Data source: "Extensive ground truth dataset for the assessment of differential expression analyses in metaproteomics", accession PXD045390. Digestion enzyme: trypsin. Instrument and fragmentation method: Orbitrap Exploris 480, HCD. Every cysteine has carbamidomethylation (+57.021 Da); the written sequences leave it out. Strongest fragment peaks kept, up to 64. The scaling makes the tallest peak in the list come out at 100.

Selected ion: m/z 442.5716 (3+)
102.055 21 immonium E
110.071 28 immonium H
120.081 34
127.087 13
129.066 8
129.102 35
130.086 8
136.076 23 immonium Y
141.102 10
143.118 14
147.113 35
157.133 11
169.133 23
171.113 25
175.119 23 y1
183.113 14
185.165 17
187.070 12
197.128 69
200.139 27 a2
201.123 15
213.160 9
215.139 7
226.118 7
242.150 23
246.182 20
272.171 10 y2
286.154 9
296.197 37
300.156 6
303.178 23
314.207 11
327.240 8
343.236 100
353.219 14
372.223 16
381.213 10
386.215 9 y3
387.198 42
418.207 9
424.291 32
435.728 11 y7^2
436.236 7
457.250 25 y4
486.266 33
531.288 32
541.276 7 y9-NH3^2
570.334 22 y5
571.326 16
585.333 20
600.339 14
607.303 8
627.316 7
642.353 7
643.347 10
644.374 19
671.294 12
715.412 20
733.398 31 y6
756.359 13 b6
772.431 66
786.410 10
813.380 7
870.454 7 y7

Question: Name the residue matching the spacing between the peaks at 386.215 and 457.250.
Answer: A residue mass of 71.037, that of alanine (A), matches the observed gap of 71.035.

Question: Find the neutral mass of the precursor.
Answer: The m/z less the proton mass (1.00728), all multiplied by 3, is 1324.693 Da.

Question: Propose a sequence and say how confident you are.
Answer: NLEVHYLANPR [0.99]

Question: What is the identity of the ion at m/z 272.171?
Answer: At m/z 272.171: y2, corresponding to the last 2 residues (PR), charge 1+.

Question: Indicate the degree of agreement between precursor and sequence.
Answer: The calculated m/z is 442.5702, so the error is +3.2 ppm.

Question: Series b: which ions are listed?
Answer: b6.

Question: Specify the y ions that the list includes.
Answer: y1, y2, y3, y4, y5, y6 and y7.